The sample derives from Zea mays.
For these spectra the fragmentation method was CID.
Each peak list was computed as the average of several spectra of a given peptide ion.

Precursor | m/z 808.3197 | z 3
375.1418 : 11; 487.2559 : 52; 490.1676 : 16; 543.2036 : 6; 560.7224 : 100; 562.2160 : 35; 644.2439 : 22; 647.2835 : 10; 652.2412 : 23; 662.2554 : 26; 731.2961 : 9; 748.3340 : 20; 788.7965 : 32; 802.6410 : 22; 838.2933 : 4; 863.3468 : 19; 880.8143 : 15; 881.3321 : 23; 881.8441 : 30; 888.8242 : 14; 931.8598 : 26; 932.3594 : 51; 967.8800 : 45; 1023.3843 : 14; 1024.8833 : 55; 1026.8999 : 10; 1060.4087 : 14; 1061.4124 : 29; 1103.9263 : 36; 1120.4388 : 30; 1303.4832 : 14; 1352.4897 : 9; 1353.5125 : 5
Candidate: DTSADATWSHC(cam)APC(cam)DTC(cam)PAGSR (prob. 99%)
Modifications: carbamidomethylation on C11, carbamidomethylation on C14 and carbamidomethylation on C17; Backbone bonds with an ion: 12 of 21
Ions assigned: [(375.1418, "b(4)"), (487.2559, "y(5)"), (490.1676, "b(5)"), (543.2036, "b(6)-H2O"), (560.7224, "y(10) 2+"), (644.2439, "b(7)-H2O"), (647.2835, "y(6)"), (652.2412, "b(12) 2+"), (662.2554, "b(7)"), (731.2961, "y(7)-NH3"), (748.3340, "y(7)"), (802.6410, "parent-NH3 3+"), (838.2933, "b(15) 2+"), (863.3468, "y(8)"), (881.3321, "y(15) 2+"), (881.8441, "y(15) 2+ isotope"), (888.8242, "b(16) 2+"), (931.8598, "y(16) 2+"), (932.3594, "y(16) 2+ isotope"), (1023.3843, "y(9)"), (1024.8833, "y(18) 2+"), (1060.4087, "y(19) 2+"), (1103.9263, "y(20) 2+"), (1120.4388, "y(10)"), (1303.4832, "b(12)")]